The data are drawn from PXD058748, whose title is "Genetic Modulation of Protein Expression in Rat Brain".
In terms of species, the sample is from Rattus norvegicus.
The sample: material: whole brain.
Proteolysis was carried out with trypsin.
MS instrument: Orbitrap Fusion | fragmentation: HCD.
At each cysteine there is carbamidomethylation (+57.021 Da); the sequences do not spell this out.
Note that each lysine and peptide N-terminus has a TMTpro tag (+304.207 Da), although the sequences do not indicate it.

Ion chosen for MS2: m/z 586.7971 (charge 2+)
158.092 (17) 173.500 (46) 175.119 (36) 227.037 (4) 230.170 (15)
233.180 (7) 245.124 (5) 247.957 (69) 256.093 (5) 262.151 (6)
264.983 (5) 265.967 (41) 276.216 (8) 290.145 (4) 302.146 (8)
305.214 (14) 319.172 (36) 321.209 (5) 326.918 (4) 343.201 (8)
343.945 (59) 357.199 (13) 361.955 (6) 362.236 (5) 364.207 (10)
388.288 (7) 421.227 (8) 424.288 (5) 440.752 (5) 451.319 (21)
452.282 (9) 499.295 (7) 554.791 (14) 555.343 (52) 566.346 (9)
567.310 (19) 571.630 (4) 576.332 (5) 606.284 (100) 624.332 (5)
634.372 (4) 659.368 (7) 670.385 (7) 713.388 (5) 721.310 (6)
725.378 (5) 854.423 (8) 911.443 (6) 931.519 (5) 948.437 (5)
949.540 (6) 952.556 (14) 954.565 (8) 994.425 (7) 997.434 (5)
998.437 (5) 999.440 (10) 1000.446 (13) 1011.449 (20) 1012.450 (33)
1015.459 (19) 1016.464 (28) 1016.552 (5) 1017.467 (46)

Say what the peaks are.
175.119 [y1] | 262.151 [y2] | 319.172 [y3] | 606.284 [y6] | 721.310 [y7] | 452.282 [b1] | 567.310 [b2] | 624.332 [b3] | 725.378 [b4] | 854.423 [b5] | 911.443 [b6] | 158.092 [y1-NH3] | 245.124 [y2-NH3] | 302.146 [y3-NH3] | 424.288 [a1] | 305.214 [intact tag]

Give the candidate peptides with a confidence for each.
FDGTEGSR
How sure: 99%
Other contenders: none close

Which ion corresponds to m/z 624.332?
m/z 624.332 is b3: the first 3 residues (FDG), charge 1+.

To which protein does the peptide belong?
La ribonucleoprotein 1, translational regulator (Larp1, A0A8I6GJC3), residues 475 to 482; number of other genes with the same peptide: 1.

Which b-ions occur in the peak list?
b1, b2, b3, b4, b5 and b6.